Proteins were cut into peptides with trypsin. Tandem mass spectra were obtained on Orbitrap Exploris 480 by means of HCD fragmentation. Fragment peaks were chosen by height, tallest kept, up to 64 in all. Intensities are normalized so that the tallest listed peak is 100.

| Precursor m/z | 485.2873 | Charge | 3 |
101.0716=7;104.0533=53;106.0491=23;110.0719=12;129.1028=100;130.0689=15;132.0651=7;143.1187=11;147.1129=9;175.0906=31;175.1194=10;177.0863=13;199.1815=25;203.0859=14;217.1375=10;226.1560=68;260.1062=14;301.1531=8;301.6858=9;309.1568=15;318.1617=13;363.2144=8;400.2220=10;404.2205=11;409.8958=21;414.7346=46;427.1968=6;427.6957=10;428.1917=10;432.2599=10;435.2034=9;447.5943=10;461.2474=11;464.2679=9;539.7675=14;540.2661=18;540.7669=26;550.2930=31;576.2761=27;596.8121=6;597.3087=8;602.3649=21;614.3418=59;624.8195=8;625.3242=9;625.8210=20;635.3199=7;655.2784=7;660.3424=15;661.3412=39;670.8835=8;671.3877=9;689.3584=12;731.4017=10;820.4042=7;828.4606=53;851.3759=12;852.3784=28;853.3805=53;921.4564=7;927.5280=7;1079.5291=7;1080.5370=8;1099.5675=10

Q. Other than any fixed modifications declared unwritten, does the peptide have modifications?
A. No modification to report.

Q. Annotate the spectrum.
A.
- 175.12: y1+
- 432.26: y3+
- 602.36: y5+
- 301.69: y5++
- 731.40: y6+
- 828.46: y7+
- 414.73: y7++
- 927.53: y8+
- 464.27: y8++
- 550.29: y10++
- 614.34: y11++
- 409.90: y11+++
- 670.88: y12++
- 447.59: y12+++
- 199.18: a2+
- 301.15: KGD internal
- 400.22: KGDV internal
- 671.39: y12++ iso1

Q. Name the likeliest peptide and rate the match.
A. ILKGDVPEGLKER [99%]